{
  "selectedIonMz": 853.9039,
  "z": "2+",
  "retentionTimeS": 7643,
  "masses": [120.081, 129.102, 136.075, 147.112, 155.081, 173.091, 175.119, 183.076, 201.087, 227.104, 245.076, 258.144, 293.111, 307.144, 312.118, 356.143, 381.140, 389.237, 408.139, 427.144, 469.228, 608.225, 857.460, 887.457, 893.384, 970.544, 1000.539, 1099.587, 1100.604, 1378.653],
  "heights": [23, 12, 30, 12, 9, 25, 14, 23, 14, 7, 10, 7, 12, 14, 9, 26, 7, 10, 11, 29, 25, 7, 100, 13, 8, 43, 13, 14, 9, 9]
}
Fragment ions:
y1 +K 147.112
y3 +LE 389.237
y7 857.460
y8 +L 970.544
y9 +E 1099.587
b2 +EA 201.087
b5 +EDY 608.225
y1-H2O 129.102
y2-H2O 258.144
b2-H2O 183.076
b3-H2O 312.118
b4-H2O 427.144
a2 173.091
int. PE 227.104
int. ED 245.076
int. YE 293.111
int. PEE 356.143
int. EDY 408.139
int. ELPE 469.228
Y immonium 136.075
Interpretation: EAEDYELPEEILEK
Match confidence: very likely
Other contenders: none in contention
Mods: none
Molecular formula: C75H115N15O30
Calculated mass: 1705.7934 Da
Matched intensity: 78%
Measured neutral mass: 1705.793 Da
Order taken from the database: E1-A2, E3-Y5, P8-I11, L12-E13

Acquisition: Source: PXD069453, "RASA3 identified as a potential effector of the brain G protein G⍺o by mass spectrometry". The analysed material came from Mus musculus. Sample details: material: whole brain lysate immunoprecipitate; treatment: anti-Gαo IP, GDP; dose: 100 µM nucleotide; extract: gel plug in-gel tryptic digest. Digestion protease: trypsin. Mass spectrometer used: Q Exactive Plus.